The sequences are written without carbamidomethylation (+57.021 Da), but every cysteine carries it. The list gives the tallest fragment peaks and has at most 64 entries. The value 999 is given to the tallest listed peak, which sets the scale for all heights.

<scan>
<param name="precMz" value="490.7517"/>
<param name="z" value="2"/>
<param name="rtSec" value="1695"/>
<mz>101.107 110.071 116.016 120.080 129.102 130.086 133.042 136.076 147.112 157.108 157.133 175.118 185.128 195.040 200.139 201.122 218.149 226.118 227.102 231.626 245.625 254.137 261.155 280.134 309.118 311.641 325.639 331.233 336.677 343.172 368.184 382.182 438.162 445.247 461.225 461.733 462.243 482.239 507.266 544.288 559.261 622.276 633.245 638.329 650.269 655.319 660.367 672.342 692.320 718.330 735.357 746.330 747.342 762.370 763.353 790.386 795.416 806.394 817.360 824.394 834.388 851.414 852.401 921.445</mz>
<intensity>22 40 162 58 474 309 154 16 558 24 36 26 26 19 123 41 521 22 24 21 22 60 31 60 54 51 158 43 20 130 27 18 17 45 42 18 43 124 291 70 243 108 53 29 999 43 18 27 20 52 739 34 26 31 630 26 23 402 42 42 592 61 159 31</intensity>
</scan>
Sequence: RGEFCIAK (secure)
Chemical formula: C42H69N13O12S; Error: -2.1 ppm; Cleavages seen: 6 of 7; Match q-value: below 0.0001; Protein match: Staphylococcal nuclease domain-containing protein 1 (SND1, Q7KZF4); Taxon: Homo sapiens; Residues the ladder does not order: G2-E3
Fragment ions:
* 101.107 = Imm-K
* 120.080 = Imm-F
* 129.102 = y1-H2O
* 130.086 = y1-NH3
* 133.042 = Imm-C(cam)
* 147.112 = y1
* 157.133 = internal IA-CO
* 185.128 = internal IA
* 200.139 = y2-H2O
* 201.122 = y2-NH3
* 218.149 = y2
* 245.625 = b4++
* 325.639 = b5++
* 331.233 = y3
* 343.172 = b3
* 382.182 = b6++
* 482.239 = p-NH3++
* 622.276 = a5
* 633.245 = b5-NH3
* 638.329 = y5
* 650.269 = b5
* 735.357 = a6
* 746.330 = b6-NH3
* 763.353 = b6
* 806.394 = a7
* 817.360 = b7-NH3
* 824.394 = y7
* 834.388 = b7

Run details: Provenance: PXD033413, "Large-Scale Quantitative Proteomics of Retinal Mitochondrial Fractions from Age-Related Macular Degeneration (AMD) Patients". Sampled organism(s): Homo sapiens. Sample conditions: material: retinal pigment epithelium, organelle-enriched fraction; clinical group: early AMD (Minnesota Grading System stage 2). Protein digestion was performed with trypsin. The instrument in this experiment was Orbitrap Fusion Lumos.